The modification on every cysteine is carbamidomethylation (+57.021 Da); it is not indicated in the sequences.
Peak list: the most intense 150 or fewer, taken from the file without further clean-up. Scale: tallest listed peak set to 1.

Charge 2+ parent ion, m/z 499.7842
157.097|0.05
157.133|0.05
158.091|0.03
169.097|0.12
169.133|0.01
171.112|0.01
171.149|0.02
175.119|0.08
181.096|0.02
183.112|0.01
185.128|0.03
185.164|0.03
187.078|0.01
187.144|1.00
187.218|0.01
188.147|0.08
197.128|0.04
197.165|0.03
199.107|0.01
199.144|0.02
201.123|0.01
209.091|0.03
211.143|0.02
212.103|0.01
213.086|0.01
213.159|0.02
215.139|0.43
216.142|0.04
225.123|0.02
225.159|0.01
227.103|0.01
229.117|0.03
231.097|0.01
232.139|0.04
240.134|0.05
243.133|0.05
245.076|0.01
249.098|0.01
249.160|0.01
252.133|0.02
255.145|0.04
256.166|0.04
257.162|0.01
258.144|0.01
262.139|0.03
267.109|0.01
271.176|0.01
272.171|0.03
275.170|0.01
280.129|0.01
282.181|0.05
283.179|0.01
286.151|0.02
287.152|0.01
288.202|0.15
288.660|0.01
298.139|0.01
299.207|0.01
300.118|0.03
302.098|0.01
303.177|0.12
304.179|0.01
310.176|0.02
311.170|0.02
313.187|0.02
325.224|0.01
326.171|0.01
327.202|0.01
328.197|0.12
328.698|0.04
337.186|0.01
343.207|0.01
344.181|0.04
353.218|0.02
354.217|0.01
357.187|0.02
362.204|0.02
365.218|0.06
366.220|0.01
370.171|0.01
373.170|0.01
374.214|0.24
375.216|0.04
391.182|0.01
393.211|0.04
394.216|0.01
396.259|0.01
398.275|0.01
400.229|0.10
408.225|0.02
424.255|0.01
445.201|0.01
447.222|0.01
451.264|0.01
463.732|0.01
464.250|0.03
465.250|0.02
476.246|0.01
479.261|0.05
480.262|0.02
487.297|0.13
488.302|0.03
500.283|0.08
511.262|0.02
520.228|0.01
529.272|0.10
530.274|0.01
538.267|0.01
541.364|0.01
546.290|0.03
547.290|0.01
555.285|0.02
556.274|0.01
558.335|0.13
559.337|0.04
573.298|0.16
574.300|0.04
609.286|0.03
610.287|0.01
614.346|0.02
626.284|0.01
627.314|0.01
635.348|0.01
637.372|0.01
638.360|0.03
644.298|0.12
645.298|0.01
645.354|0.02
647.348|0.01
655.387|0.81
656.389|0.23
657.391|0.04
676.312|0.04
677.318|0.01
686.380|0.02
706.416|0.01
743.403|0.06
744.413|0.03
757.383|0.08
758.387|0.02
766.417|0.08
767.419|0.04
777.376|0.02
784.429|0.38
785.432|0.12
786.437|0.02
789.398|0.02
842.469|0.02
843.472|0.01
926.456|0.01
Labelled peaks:
175.119 y1 +R
232.139 y2 +G
303.177 y3 +A
374.214 y4 +A
487.297 y5 +L
558.335 y6 +A
655.387 y7 +P
328.197 y7^2
784.429 y8 +E
215.139 b2 +TI
344.181 b3 +E
158.091 y1-NH3
286.151 y3-NH3
357.187 y4-NH3
638.360 y7-NH3
766.417 y8-H2O
197.128 b2-H2O
326.171 b3-H2O
187.144 a2
157.133 int AL-CO
169.097 int PA
185.128 int AL
199.107 int EP-CO
209.091 int EP-H2O
225.123 int IE-H2O
227.103 int EP
243.133 int IE
280.129 int EPA-H2O
282.181 int PAL
298.139 int EPA
327.202 int ALAA
353.218 int PALA
424.255 int PALAA
188.147 a2+i
216.142 b2+i
304.179 y3+i
328.698 y7^2+i
375.216 y4+i
488.302 y5+i
559.337 y6+i
656.389 y7+i
657.391 y7+2i
767.419 y8-H2O+i
785.432 y8+i
786.437 y8+2i
Proposed peptides:
* TIEPALAAGR (confidence 0.99)
Calculated monoisotopic mass: 997.5556 Da; Matched intensity: 66%; Bonds covered: 8 of 9; Protein match: Thymidylate kinase (tmk, Q5LPV9); Location: 83-92
Likely co-fragmented peptide: GVVGLPNGTGK, charge 2, m/z 499.78; its peaks: b2 157.097, b3 256.166, b4 313.187, y4 362.204, y5 476.246, y6 573.298, y7 686.380, y8 743.403, y9 842.469

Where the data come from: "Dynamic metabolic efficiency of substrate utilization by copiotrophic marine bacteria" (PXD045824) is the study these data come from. Species listed for the study: Alteromonas macleodii and Ruegeria pomeroyi DSS-3. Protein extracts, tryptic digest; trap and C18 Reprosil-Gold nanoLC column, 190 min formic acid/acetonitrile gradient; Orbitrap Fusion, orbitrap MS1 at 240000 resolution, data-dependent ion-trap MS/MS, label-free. Sample details: strain: DSS-3; material: cells; medium: acetate. Digest: trypsin. Acquisition was done on Orbitrap Fusion.